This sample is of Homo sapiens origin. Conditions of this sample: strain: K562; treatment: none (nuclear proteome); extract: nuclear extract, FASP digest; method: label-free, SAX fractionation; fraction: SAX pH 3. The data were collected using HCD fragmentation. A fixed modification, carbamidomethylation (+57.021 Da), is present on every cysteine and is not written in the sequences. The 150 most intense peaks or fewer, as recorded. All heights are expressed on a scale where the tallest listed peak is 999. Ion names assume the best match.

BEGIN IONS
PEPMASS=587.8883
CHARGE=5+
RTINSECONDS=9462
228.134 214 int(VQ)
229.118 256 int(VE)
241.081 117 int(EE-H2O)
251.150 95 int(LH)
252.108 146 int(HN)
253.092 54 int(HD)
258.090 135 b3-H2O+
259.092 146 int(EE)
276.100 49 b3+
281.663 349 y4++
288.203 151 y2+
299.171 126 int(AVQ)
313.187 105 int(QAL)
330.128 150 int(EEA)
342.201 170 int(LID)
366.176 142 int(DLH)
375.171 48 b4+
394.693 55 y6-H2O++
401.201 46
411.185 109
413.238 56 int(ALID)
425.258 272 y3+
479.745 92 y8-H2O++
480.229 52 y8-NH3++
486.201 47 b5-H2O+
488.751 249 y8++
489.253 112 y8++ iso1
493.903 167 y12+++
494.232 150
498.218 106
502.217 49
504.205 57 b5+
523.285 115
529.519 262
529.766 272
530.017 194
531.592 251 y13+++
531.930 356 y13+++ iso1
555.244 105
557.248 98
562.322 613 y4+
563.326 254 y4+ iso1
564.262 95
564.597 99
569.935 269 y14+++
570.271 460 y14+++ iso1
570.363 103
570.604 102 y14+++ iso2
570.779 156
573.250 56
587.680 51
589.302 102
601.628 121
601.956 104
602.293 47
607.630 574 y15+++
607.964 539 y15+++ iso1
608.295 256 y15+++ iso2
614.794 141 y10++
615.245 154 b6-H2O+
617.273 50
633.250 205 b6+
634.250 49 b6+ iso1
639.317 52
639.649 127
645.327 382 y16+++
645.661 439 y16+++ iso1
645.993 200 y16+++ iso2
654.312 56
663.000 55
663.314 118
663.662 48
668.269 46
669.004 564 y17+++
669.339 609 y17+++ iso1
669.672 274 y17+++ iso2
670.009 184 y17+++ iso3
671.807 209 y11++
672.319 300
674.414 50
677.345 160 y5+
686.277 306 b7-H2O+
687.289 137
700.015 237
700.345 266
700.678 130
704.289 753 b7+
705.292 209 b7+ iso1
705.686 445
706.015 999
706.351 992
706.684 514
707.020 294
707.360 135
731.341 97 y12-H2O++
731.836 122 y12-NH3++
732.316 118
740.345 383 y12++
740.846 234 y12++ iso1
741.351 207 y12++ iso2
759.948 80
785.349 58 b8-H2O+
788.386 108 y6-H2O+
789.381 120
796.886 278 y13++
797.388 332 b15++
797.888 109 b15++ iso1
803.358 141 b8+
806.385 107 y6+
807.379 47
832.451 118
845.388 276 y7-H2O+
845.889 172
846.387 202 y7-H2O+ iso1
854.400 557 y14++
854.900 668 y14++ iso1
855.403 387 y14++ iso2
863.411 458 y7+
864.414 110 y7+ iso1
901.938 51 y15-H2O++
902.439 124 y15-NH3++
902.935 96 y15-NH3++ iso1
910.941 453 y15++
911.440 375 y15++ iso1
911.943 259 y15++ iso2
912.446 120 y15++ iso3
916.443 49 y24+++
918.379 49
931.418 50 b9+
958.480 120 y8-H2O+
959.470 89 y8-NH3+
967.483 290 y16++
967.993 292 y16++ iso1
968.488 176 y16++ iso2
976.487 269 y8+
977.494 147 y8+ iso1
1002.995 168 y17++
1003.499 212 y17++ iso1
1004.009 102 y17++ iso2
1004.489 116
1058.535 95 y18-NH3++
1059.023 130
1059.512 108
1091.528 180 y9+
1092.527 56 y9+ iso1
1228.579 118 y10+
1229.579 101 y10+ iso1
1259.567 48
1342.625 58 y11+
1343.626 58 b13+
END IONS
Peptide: MGSVEEAVQALIDLHNHDLGEN[Deamidated]HHLR
Estimated confidence: 99%
PTMs: deamidation on N22 | Calculated monoisotopic mass: 2934.4043 Da | Mass error: +0.3 ppm | Matched intensity: 71% | From protein: Polypyrimidine tract-binding protein 1 (PTBP1, P26599) | Position in protein: 524-549